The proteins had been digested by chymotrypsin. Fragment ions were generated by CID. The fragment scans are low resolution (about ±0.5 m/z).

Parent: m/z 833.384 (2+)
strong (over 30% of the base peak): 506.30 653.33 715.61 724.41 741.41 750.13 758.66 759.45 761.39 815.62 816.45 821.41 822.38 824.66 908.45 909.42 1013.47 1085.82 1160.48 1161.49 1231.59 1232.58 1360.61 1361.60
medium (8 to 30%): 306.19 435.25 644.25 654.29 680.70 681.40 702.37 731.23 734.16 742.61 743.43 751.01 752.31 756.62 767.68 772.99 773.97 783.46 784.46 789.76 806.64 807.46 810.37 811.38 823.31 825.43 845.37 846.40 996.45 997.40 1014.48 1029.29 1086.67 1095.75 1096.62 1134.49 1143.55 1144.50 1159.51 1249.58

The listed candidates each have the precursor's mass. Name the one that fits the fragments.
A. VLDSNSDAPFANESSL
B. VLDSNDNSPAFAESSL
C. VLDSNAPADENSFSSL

It's B: VLDSNDNSPAFAESSL. Compare the matched b and y ions: 6 for A, 14 for B and 4 for C.

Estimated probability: 99%
Fragment matches: 306.19: y3+; 435.25: y4+; 506.30: y5+; 644.25: b6+; 653.33: y6+; 654.29: y6+ M+1; 724.41: y7+; 741.41: b7-NH3+; 821.41: y8+; 822.38: y8+ M+1; 824.66: precursor-H2O++; 845.37: b8+; 846.40: b8+ M+1; 908.45: y9+; 996.45: b10-NH3+; 997.40: b10-NH3+ M+1; 1013.47: b10+; 1014.48: b10+ M+1; 1143.55: b11-NH3+; 1144.50: b11-NH3+ M+1; 1160.48: b11+; 1161.49: b11+ M+1; 1231.59: b12+; 1232.58: b12+ M+1; 1360.61: b13+; 1361.60: b13+ M+1